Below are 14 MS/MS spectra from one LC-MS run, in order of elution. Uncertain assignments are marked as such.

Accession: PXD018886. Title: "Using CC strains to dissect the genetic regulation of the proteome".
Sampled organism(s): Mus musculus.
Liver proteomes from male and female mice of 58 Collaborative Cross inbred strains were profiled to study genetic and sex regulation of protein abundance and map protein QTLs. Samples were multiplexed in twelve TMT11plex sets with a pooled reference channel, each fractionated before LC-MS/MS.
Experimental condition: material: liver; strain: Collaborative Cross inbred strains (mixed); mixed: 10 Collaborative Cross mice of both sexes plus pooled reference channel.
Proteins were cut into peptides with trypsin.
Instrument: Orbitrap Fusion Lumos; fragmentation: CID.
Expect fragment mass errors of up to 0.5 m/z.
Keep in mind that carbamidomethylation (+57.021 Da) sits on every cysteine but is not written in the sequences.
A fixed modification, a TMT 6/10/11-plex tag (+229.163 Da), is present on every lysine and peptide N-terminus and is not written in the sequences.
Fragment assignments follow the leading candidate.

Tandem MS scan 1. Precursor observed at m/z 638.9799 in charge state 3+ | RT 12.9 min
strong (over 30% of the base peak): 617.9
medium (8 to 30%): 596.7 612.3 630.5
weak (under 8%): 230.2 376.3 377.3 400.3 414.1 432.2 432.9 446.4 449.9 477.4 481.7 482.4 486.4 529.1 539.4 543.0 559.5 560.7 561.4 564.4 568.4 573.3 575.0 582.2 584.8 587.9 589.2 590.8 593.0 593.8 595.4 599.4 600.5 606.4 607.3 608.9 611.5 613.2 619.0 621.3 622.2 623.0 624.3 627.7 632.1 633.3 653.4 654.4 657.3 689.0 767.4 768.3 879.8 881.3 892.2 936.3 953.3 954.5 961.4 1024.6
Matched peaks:
* 376.3 = y1 +K
* 539.4 = y2 +Y
* 767.4 = y4 +NN
* 477.4 = y5++ +W
* 1024.6 = y6 +A
* 481.7 = b6++
* 689.0 = b9++ +WNN
* 768.3 = y4 M+1
Candidate: EM(ox)M(ox)THAWNNYK
Probability correct: 90%
Modifications: oxidation on M2 and oxidation on M3
Elemental formula: C78[13C]8H129N19[15N]2O24S2
Bonds covered: 5 of 10
Order taken from the database: E1-H5

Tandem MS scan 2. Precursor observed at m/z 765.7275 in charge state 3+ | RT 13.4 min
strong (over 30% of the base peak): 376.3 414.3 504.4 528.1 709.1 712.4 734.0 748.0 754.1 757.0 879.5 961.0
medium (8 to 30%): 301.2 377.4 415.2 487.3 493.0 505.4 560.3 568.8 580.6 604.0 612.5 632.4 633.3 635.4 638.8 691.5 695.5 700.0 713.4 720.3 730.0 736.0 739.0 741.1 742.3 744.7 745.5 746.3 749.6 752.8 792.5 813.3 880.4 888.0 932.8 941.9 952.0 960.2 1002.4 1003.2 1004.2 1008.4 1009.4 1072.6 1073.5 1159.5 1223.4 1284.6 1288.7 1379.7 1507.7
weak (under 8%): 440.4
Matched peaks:
* 376.3 = y1 +K
* 504.4 = y2 +Q
* 632.4 = y3 +Q
* 879.5 = y5 +SC
* 440.4 = y5++
* 1008.4 = y6 +E
* 568.8 = y7++ +Q
* 612.5 = y8++ +S
* 742.3 = y11++ +STA
* 941.9 = y16++
* 301.2 = b1 +A
* 414.3 = b2 +I
* 712.4 = b6
* 1072.6 = b10
* 1159.5 = b11 +S
* 580.6 = b11++
* 709.1 = b13++ +QE
* 638.8 = y9-H2O++
* 528.1 = b10-H2O++
* 635.4 = b12-H2O++
* 700.0 = b13-H2O++
* 792.5 = y4 or y12++
* 377.4 = y1 M+1
* 415.2 = b2 M+1
* 505.4 = y2 M+1
* 713.4 = b6 M+1
* 880.4 = y5 M+1
* 1073.5 = b10 M+1
Candidate: AIPGSGTSTASQESCQQK
Probability correct: 99%
Modifications: only the fixed ones
Elemental formula: C88[13C]8H161N25[15N]2O35S
Bonds covered: 11 of 17
Order taken from the database: P3-G6, S8-A10, S14-C15

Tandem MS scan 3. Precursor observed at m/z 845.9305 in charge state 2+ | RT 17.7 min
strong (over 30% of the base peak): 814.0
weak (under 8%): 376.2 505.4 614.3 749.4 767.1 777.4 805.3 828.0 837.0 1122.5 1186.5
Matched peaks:
* 376.2 = y1 +K
* 505.4 = y2 +E
* 614.3 = b4
* 777.4 = b5 +Y
* 1186.5 = b8 +M(ox)FD
* 837.0 = precursor-H2O++
Candidate: AQGQYM(ox)FDEK
Probability correct: 90%
Modifications: oxidation on M6
Elemental formula: C69[13C]8H117N15[15N]2O23S
Bonds covered: 4 of 9
Order taken from the database: A1-Q4, M6-D8

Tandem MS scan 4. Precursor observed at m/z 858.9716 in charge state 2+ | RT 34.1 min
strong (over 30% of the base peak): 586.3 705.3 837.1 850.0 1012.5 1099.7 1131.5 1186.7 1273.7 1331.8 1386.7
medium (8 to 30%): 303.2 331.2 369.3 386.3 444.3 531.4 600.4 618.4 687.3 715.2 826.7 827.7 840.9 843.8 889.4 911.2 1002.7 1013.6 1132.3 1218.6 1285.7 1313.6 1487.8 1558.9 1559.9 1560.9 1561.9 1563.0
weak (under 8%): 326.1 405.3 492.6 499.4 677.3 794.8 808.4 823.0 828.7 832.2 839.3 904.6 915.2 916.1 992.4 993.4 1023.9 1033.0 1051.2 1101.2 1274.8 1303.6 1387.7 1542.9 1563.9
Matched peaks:
* 386.3 = y4
* 499.4 = y5 +L
* 586.3 = y6 +S
* 1012.5 = y10
* 1099.7 = y11 +S
* 1186.7 = y12 +S
* 1273.7 = y13 +S
* 1386.7 = y14 +I
* 331.2 = b1 +T
* 444.3 = b2 +I
* 531.4 = b3 +S
* 618.4 = b4 +S
* 705.3 = b5 +S
* 889.4 = b7 +PS
* 1002.7 = b8 +I
* 1131.5 = b9 +E
* 1218.6 = b10 +S
* 1331.8 = b11 +L
* 1542.9 = b14 +PGG
* 369.3 = y4-NH3
* 600.4 = b4-H2O
* 687.3 = b5-H2O
* 303.2 = a1
* 677.3 = a5
* 850.0 = precursor-H2O++
* 1013.6 = y10 M+1
* 1274.8 = y13 M+1
* 1387.7 = y14 M+1
Candidate: TISSSPSIESLPGGR
Probability correct: 99%
Modifications: only the fixed ones
Elemental formula: C70[13C]4H126N19[15N]O26
Bonds covered: 11 of 14
Order taken from the database: P6-S7, P12-G14

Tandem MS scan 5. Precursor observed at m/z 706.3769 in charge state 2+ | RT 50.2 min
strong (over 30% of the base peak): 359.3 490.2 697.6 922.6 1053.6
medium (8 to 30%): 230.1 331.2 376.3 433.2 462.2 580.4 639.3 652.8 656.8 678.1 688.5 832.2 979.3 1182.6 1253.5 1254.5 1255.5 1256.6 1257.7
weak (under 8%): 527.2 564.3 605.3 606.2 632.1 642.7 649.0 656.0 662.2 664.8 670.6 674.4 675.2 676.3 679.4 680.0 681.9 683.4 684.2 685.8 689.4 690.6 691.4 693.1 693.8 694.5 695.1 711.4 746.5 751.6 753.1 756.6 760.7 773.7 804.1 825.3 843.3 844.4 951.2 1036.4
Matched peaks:
* 376.3 = y1 +K
* 433.2 = y2 +G
* 580.4 = y3 +F
* 711.4 = y4 +M
* 922.6 = y6 +PN
* 1053.6 = y7 +M
* 359.3 = b1 +E
* 490.2 = b2 +M
* 832.2 = b5 +PNM
* 979.3 = b6 +F
* 694.5 = y4-NH3
* 683.4 = b4-H2O
* 331.2 = a1
* 462.2 = a2
* 697.6 = precursor-H2O++
Candidate: EMPNMFGK
Probability correct: 99%
Modifications: only the fixed ones
Elemental formula: C57[13C]8H104N12[15N]2O16S2
Bonds covered: 6 of 7
Order taken from the database: P3-N4

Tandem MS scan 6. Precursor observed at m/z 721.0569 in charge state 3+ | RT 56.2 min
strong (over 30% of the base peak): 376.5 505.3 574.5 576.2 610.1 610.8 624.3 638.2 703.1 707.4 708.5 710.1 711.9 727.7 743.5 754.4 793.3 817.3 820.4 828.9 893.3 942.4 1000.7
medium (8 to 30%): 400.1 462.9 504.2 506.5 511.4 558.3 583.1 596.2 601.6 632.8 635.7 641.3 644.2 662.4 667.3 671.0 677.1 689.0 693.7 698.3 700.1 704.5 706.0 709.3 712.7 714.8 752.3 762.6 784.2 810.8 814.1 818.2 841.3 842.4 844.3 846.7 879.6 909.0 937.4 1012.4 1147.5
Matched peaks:
* 505.3 = y2 +EK
* 576.2 = y3 +A
* 707.4 = y4 +M
* 820.4 = y5 +L
* 610.1 = y9++
* 704.5 = y11++ +ST
* 641.3 = b4
* 754.4 = b5 +L
* 841.3 = b6 +S
* 942.4 = b7 +T
* 727.7 = b12++
* 793.3 = b13++ +M
* 828.9 = b14++ +A
* 893.3 = b15++ +E
* 558.3 = y3-H2O
* 624.3 = b4-NH3
* 511.4 = b8-H2O++
* 662.4 = b11-H2O++
* 708.5 = y4 M+1
Candidate: NAPELSTPSSQLMAEK
Probability correct: 99%
Modifications: only the fixed ones
Elemental formula: C87[13C]8H159N21[15N]2O31S
Bonds covered: 9 of 15
Order taken from the database: N1-E4, P8-Q11

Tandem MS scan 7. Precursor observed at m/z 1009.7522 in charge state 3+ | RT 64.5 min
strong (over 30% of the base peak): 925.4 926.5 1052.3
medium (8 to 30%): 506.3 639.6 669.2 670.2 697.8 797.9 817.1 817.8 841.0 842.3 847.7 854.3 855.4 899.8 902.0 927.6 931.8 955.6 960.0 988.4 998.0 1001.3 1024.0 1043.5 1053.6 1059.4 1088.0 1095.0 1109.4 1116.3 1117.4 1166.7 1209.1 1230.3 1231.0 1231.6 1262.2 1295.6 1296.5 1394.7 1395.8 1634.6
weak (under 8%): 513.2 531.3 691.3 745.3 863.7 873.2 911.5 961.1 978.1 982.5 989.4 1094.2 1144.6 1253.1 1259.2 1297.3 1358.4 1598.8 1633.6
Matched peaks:
* 506.3 = y4
* 669.2 = y5 +Y
* 1001.3 = y8 +CGD
* 1116.3 = y9 +D
* 1230.3 = y10 +N
* 1358.4 = y12 +GA
* 1633.6 = y14 +CD
* 817.1 = y14++
* 960.0 = y16++ +WV
* 1052.3 = y18++ +PS
* 531.3 = b3 +TSL
* 691.3 = b4 +C
* 854.3 = b5 +Y
* 925.4 = b6 +A
* 1109.4 = b8 +PS
* 1295.6 = b9 +W
* 1394.7 = b10 +V
* 697.8 = b10++
* 863.7 = b13++ +CDG
* 899.8 = b14++ +A
* 513.2 = b3-H2O
* 855.4 = b5 M+1
* 926.5 = b6 M+1
* 1117.4 = y9 M+1
Candidate: TSLCYAPSWVCDGANDCGDYSDER
Probability correct: 99%
Modifications: only the fixed ones
Elemental formula: C122[13C]4H184N33[15N]O47S3
Bonds covered: 14 of 23
Order taken from the database: T1-L3, P7-S8, C11-D12, C17-D19, S21-R24

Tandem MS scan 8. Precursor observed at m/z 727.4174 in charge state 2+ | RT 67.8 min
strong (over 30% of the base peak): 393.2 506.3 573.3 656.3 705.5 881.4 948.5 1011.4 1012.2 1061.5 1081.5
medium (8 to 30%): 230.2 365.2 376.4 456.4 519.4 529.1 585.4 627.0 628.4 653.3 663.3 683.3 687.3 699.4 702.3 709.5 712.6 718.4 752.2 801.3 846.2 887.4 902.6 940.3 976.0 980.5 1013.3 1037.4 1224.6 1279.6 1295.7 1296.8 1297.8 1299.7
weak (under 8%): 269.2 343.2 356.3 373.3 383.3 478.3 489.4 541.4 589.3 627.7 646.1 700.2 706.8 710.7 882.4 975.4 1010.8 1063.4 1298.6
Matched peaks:
* 373.3 = y3 +PTR
* 573.3 = y5 +VT
* 702.3 = y6 +E
* 801.3 = y7 +V
* 948.5 = y8 +F
* 1061.5 = y9 +I
* 393.2 = b1 +Y
* 506.3 = b2 +I
* 653.3 = b3 +F
* 752.2 = b4 +V
* 881.4 = b5 +E
* 980.5 = b6 +V
* 1081.5 = b7 +T
* 1279.6 = b9 +PT
* 1063.4 = b7-H2O
* 365.2 = a1
* 478.3 = a2
* 718.4 = precursor-H2O++
* 882.4 = b5 M+1
Candidate: YIFVEVTPTR
Probability correct: 99%
Modifications: only the fixed ones
Elemental formula: C66[13C]4H109N14[15N]O18
Bonds covered: 8 of 9
Order taken from the database: P8-T9

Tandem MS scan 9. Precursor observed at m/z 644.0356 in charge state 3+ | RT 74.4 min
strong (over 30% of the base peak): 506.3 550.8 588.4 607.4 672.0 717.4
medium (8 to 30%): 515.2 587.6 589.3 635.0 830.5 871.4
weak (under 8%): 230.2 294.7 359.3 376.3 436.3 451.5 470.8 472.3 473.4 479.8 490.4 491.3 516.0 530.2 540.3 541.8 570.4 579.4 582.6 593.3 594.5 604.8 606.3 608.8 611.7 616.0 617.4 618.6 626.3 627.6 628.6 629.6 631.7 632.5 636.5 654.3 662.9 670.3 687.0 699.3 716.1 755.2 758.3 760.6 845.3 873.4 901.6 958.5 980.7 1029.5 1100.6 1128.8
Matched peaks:
* 376.3 = y1 +K
* 491.3 = y2 +D
* 588.4 = y3 +P
* 717.4 = y4 +E
* 830.5 = y5 +I
* 901.6 = y6 +A
* 687.0 = y11++
* 758.3 = b5
* 871.4 = b6 +I
* 958.5 = b7 +S
* 479.8 = b7++
* 1029.5 = b8 +A
* 515.2 = b8++
* 1100.6 = b9 +A
* 550.8 = b9++
* 607.4 = b10++ +I
* 672.0 = b11++ +E
* 570.4 = y3-H2O
* 540.3 = b3-H2O
* 506.3 = b8-H2O++
* 589.3 = y3 M+1
Candidate: EAQSLISAAIEPDK
Probability correct: 99%
Modifications: only the fixed ones
Elemental formula: C79[13C]8H146N18[15N]2O28
Bonds covered: 10 of 13
Order taken from the database: E1-Q3, S4-L5

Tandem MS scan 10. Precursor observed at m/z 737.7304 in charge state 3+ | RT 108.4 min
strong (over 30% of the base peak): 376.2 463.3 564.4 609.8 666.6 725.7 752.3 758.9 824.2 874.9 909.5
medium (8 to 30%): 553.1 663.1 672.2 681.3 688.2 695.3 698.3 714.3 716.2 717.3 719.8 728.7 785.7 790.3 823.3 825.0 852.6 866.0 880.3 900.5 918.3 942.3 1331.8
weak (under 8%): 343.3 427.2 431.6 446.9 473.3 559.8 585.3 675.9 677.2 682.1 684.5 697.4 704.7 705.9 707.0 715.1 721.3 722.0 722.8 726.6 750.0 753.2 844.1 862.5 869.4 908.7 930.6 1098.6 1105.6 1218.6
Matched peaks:
* 376.2 = y1 +K
* 463.3 = y2 +S
* 564.4 = y3 +T
* 695.3 = y4 +M
* 752.3 = y5 +G
* 880.3 = y6 +Q
* 672.2 = b4
* 942.3 = b7 +GVN
* 1218.6 = b9 +YL
* 609.8 = b9++
* 666.6 = b10++ +I
* 758.9 = b12++ +QG
* 824.2 = b13++ +M
* 874.9 = b14++ +T
* 918.3 = b15++ +S
* 677.2 = y4-H2O
* 721.3 = b11-H2O++
* 866.0 = b14-H2O++
* 909.5 = b15-H2O++
* 553.1 = b3-H2O or b8++
* 753.2 = y5 M+1
Candidate: DPETGVNYLIQGMTSK
Probability correct: 99%
Modifications: only the fixed ones
Elemental formula: C91[13C]8H161N21[15N]2O31S
Bonds covered: 9 of 15
Order taken from the database: D1-T4, G5-N7, Y8-L9

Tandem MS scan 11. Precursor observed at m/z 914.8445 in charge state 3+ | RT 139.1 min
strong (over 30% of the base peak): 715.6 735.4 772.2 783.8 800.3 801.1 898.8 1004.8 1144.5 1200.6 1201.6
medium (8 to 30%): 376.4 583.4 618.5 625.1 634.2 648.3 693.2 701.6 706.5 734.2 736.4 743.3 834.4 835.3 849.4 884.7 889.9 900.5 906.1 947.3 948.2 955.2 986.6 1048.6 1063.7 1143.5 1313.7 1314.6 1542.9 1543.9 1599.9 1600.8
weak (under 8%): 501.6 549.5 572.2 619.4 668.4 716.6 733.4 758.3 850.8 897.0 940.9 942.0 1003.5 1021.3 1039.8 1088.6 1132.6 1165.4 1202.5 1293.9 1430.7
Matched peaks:
* 648.3 = y5
* 735.4 = y6 +S
* 834.4 = y7 +V
* 1143.5 = y10 +PVL
* 572.2 = y10++
* 1200.6 = y11 +G
* 1313.7 = y12 +I
* 501.6 = b6++
* 583.4 = b7++ +Y
* 715.6 = b9++ +TY
* 1542.9 = b10 +I
* 772.2 = b10++
* 1599.9 = b11 +G
* 800.3 = b11++
* 849.4 = b12++ +P
* 898.8 = b13++ +V
* 955.2 = b14++ +L
* 1004.8 = b15++ +V
* 758.3 = b4-H2O
* 1088.6 = b17-H2O++
* 634.2 = b8++ or a3
* 889.9 = b13-NH3++ or b13-H2O++
* 736.4 = y6 M+1
* 1314.6 = y12 M+1
* 1543.9 = b10 M+1
* 1600.8 = b11 M+1
Candidate: FRENLIYTYIGPVLVSVNPYR
Probability correct: 99%
Modifications: only the fixed ones
Elemental formula: C127[13C]4H201N30[15N]O33
Bonds covered: 10 of 20
Order taken from the database: F1-I6, T8-Y9, V17-R21

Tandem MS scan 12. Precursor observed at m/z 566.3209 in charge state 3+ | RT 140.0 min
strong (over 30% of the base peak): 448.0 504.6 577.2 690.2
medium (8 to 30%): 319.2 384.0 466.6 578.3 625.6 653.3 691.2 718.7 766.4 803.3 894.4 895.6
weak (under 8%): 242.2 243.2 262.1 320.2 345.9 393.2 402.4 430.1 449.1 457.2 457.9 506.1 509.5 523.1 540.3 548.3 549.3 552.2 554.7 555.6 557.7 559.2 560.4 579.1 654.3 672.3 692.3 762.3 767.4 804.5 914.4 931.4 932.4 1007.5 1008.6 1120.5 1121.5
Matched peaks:
* 262.1 = y2 +SR
* 319.2 = y3 +G
* 448.0 = y4 +E
* 577.2 = y5 +E
* 803.3 = y7 +LL
* 402.4 = y7++
* 931.4 = y8 +Q
* 466.6 = y8++
* 653.3 = b3 +FYI
* 766.4 = b4 +I
* 894.4 = b5 +Q
* 1007.5 = b6 +L
* 504.6 = b6++
* 625.6 = b8++ +LE
* 718.7 = b10++ +EG
* 559.2 = y5-H2O
* 457.2 = y8-H2O++
* 690.2 = y6 or b9++
* 449.1 = y4 M+1
* 578.3 = y5 M+1
* 654.3 = b3 M+1
* 767.4 = b4 M+1
* 804.5 = y7 M+1
* 895.6 = b5 M+1
* 932.4 = y8 M+1
Candidate: FYIIQLLEEGSR
Probability correct: 99%
Modifications: only the fixed ones
Elemental formula: C76[13C]4H126N17[15N]O22
Bonds covered: 8 of 11
Order taken from the database: F1-I3, S11-R12

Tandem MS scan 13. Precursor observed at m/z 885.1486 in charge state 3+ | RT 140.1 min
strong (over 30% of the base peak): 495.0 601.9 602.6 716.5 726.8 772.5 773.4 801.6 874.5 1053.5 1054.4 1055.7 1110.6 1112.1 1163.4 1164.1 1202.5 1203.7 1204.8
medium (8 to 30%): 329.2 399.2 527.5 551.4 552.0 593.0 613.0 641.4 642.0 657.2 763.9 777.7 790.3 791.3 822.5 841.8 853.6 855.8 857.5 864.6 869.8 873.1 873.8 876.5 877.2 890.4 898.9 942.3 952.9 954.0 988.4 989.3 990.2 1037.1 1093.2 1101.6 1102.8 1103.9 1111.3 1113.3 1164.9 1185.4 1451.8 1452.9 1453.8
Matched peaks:
* 657.2 = y6
* 1053.5 = y10
* 1110.6 = y11 +G
* 1451.8 = y14 +PML
* 726.8 = y14++
* 790.3 = b5
* 988.4 = b7 +VV
* 1101.6 = b8 +L
* 1202.5 = b9 +T
* 1055.7 = b18++
* 1163.4 = b20++ +NT
* 329.2 = y3 or y6++
* 772.5 = b12++ or y7
* 989.3 = b7 M+1
* 1054.4 = y10 M+1
Candidate: AM(ox)NLDVVLTPMLGPALDLNTPGR
Probability correct: 99%
Modifications: oxidation on M2
Elemental formula: C113[13C]4H198N29[15N]O35S2
Bonds covered: 9 of 22
Order taken from the database: A1-D5, P10-L12, P14-D17, N19-T20, P21-R23

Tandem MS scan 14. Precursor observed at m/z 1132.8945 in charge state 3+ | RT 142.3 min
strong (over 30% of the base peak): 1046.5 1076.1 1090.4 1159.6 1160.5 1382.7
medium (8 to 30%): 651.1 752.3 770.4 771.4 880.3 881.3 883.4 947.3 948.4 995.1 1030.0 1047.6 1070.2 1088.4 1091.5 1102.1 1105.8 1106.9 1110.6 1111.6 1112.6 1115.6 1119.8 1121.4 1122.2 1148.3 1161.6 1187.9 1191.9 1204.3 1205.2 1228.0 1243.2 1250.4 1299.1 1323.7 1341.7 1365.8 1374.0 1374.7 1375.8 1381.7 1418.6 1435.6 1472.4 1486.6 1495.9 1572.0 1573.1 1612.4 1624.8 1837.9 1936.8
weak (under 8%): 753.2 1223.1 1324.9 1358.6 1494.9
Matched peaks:
* 651.1 = y5
* 752.3 = y6 +T
* 880.3 = y7 +Q
* 1090.4 = y9 +PI
* 1119.8 = y20++
* 1382.7 = y25++
* 947.3 = b7
* 1046.5 = b8 +V
* 1159.6 = b9 +I
* 995.1 = b17++
* 1110.6 = y20-H2O++
* 753.2 = y6 M+1
* 881.3 = y7 M+1
* 1047.6 = b8 M+1
* 1091.5 = y9 M+1
* 1160.5 = b9 M+1
Candidate: AFADALEVIPMALSENSGM(ox)NPIQTM(ox)TEVR
Probability correct: 80%
Alternative assignments: AFADALEVIPM(ox)ALSENSGMNPIQTM(ox)TEVR (prob. 10%)